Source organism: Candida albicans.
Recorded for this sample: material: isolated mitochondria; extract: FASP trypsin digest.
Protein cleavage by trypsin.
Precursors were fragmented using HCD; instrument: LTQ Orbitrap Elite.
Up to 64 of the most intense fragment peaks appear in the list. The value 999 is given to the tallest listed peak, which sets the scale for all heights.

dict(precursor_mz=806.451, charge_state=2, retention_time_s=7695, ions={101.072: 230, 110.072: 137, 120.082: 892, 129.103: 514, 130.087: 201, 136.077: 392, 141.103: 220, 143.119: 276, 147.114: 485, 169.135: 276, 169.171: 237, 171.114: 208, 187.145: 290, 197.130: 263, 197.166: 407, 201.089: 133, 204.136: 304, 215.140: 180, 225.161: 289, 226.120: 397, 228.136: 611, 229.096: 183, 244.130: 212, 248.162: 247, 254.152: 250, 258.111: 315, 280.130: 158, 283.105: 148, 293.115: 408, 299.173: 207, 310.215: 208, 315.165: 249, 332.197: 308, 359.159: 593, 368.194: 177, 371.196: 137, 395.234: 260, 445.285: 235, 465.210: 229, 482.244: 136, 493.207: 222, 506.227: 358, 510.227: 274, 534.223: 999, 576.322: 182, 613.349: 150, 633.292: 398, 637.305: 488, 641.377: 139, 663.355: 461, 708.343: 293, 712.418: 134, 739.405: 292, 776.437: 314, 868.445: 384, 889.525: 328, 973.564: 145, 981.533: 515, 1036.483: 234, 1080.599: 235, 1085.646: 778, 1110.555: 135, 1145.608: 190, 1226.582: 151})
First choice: GGLANNPVLLSMIQGK, 99%
Chemical formula: C70H122N20O21S; Bond coverage: 11 of 15; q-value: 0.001; Protein: Nucleosome assembly protein 1 (NAP1, Q5AAI8); Organism: Candida albicans; Termini: one end was not made by the enzyme
Marked peaks: 101.072 is imm(Q), 129.103 is y1-H2O, 130.087 is y1-NH3, 147.114 is y1, 204.136 is y2, 228.136 is b3, 299.173 is b4, 310.215 is int. PVL, 315.165 is y3-NH3, 332.197 is y3, 445.285 is y4, 576.322 is y5, 641.377 is int. PVLLSM, 663.355 is y6, 776.437 is y7, 889.525 is y8, 1085.646 is y10